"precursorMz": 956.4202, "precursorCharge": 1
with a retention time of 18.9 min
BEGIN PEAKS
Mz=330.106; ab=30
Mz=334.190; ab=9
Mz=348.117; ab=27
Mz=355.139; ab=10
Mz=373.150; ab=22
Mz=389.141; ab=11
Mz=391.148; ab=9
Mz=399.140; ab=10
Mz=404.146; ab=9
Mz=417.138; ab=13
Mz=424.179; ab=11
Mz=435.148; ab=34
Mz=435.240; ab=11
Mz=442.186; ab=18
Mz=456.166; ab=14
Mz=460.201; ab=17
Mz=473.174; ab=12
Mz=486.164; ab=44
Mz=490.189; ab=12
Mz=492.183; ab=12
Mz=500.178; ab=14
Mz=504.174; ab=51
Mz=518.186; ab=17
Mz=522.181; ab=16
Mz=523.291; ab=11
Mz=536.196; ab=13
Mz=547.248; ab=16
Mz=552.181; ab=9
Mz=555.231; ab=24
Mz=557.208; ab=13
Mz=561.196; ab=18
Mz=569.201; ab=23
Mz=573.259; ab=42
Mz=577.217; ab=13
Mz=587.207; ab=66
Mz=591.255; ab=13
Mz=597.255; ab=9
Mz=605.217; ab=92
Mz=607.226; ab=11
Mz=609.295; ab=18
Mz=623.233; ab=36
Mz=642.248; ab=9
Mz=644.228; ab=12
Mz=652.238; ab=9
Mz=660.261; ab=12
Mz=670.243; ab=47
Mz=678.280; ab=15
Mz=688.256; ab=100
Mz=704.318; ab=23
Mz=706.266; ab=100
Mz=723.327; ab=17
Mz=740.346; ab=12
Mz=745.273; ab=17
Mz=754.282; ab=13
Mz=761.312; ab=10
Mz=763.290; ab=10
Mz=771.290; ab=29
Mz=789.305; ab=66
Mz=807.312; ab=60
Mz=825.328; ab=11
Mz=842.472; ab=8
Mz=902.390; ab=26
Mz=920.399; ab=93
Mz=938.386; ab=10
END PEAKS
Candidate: DTMSSTTTL
Chance of being right: 99%
Formula: C37H65N9O18S | Calculated monoisotopic mass: 955.4168 Da | Explained intensity: 32% | From protein: Charged multivesicular body protein 1b (CHMP1B, Q7LBR1) | Protein positions: 134-142 | Organism: Homo sapiens
Interpreted peaks: 706.266 is b7-H2O, 605.217 is b6-H2O, 807.312 is b8-H2O, 504.174 is b5-H2O, 623.233 is b6, 435.148 is b4, 348.117 is b3, 609.295 is y6, 522.181 is b5, 417.138 is b4-H2O, 740.346 is y7, 435.240 is y4, 825.328 is b8, 938.386 is p-H2O, 334.190 is y3

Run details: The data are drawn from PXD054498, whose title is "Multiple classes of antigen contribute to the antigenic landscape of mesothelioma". Origin (species): Homo sapiens. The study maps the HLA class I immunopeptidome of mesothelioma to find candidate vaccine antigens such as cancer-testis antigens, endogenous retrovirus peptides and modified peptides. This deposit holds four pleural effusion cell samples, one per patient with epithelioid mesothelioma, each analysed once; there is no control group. No protease step here; the peptides were measured undigested. Spectra from Bruker Daltonics timsTOF series.